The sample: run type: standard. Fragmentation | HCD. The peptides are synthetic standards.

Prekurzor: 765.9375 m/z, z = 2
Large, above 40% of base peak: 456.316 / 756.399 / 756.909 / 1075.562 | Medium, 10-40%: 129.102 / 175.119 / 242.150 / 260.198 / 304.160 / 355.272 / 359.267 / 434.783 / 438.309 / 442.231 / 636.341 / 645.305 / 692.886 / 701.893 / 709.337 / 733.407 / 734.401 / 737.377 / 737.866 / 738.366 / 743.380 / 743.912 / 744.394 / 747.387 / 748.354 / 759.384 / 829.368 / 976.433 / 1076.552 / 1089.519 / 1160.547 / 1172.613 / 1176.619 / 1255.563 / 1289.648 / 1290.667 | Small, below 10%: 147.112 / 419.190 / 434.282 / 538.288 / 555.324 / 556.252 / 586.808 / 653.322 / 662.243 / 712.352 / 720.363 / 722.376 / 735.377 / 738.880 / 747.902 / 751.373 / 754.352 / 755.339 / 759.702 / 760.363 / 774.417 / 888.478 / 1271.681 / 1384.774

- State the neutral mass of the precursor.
  1529.860 Da, found by subtracting 1.00728 from the m/z and multiplying the difference by 2.

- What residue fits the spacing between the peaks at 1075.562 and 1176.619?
  Gap of 101.057 observed, consistent with residue mass 101.048 for threonine (T).

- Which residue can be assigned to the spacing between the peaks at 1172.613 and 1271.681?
  The residue mass of valine (V) is 99.068, which matches the gap of 99.068.

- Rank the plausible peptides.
  KLLTPGFHYDVLK [99%]

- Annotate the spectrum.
  756.399 is y6-H2O, 1075.562 is y9, 456.316 is b4, 701.893 is y12++, 692.886 is b12++, 129.102 is y1-H2O, 438.309 is b4-H2O, 355.272 is b3, 359.267 is y3, 636.341 is b11++, 1176.619 is y10, 1172.613 is b10, 260.198 is y2, 586.808 is b10++, 1384.774 is b12, 1271.681 is b11, 147.112 is y1, 538.288 is y9++, 774.417 is y6

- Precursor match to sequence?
  The calculated m/z equals 765.9376; accordingly, the error equals -0.1 ppm.

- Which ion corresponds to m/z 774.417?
  m/z 774.417: y6, the last 6 residues (HYDVLK), charge 1+.

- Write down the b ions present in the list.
  b3, b4, b10, b11 and b12.

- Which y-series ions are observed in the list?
  y1, y2, y3, y6, y9, y10 and y12.